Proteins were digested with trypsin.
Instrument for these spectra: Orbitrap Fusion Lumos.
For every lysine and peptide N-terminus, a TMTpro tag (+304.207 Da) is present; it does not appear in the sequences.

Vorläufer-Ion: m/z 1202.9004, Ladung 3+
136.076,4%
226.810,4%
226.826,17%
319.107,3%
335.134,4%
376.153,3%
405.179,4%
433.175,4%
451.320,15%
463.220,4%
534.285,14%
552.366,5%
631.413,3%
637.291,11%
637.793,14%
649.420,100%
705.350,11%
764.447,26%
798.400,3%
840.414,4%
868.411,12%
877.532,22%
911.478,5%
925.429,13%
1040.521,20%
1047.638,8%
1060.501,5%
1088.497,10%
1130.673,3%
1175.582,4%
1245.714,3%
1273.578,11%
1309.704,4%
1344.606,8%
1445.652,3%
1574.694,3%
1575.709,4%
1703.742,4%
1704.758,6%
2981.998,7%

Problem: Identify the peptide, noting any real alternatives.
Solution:
* GGDGNYGYNAATEEYGNM[+15.9949]IDM[+15.9949]GILDPTK	high, 99%

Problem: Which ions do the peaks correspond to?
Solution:
ion	m/z
imm Y	136.08
int(GNM[+15.9949])	319.11
int(GNY)	335.13
int(M[+15.9949]ID)	376.15
int(IDM[+15.9949]G)	433.18
y1	451.32
b3	534.29
y2	552.37
y3-H2O	631.41
y3	649.42
b5	705.35
y4	764.45
a6	840.41
b6	868.41
y5	877.53
b7	925.43
y7	1047.64
a8	1060.50
b8	1088.50
y8-CH4SO	1130.67
b10	1273.58
y9	1309.70
b11	1344.61
b12	1445.65
b13	1574.69
b13 M+1	1575.71
b14	1703.74
b14 M+1	1704.76

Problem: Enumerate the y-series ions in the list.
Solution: y1, y2, y3, y4, y5, y7 and y9.

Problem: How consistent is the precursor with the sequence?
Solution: Theory gives m/z 1202.9002; the error is then +0.2 ppm.